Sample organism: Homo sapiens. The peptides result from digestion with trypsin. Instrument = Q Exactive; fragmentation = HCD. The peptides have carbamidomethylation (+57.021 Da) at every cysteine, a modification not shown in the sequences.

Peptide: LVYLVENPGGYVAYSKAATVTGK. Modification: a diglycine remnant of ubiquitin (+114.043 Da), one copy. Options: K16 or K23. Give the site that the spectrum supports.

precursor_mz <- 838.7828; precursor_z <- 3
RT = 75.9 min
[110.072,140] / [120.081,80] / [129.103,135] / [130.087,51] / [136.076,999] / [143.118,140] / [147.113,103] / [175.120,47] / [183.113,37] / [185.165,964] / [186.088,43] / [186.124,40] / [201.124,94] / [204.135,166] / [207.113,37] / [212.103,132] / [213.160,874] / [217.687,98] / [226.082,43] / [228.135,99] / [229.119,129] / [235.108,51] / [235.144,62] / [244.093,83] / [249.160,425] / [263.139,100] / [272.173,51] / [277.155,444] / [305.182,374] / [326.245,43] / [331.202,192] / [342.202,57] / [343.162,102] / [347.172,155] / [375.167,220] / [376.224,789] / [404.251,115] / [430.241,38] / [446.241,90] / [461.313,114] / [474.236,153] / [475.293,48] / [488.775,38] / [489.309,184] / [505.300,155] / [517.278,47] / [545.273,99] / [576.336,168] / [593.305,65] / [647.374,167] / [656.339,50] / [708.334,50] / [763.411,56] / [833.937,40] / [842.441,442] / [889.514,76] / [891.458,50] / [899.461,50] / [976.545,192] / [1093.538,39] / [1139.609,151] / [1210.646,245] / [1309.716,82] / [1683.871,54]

LVYLVENPGGYVAYSK[GG]AATVTGK, with K16 as the site. Supporting ion data: y3 at 305.182, y6 at 576.336 and y7 at 647.374. Fit: K16, not K23.

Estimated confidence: 99%
Fragment annotation: 129.103 y1-18 | 130.087 y1-17 | 136.076 imm Y | 147.113 y1 | 183.113 internal TV-18 | 185.165 a2 | 186.124 y2-18 | 201.124 internal TV | 204.135 y2 | 207.113 internal AY-28 | 212.103 internal NP | 213.160 b2 | 226.082 internal EN-18 | 229.119 internal VE | 235.108 internal AY | 235.144 internal VY-28 | 244.093 internal EN | 249.160 internal YL-28 | 263.139 internal VY | 277.155 internal YL | 305.182 y3 | 342.202 internal LVE | 343.162 internal VEN | 375.167 internal PGGY | 376.224 b3 | 404.251 y4 | 461.313 a4 | 474.236 internal PGGYV | 475.293 internal VYLV | 488.775 y9(2+) | 489.309 b4 | 505.300 y5 | 545.273 internal PGGYVA | 576.336 y6 | 647.374 y7 | 842.441 y16(2+) | 889.514 y8 | 899.461 y17(2+) | 976.545 y9 | 1139.609 y10 | 1210.646 y11 | 1309.716 y12 | 1683.871 y16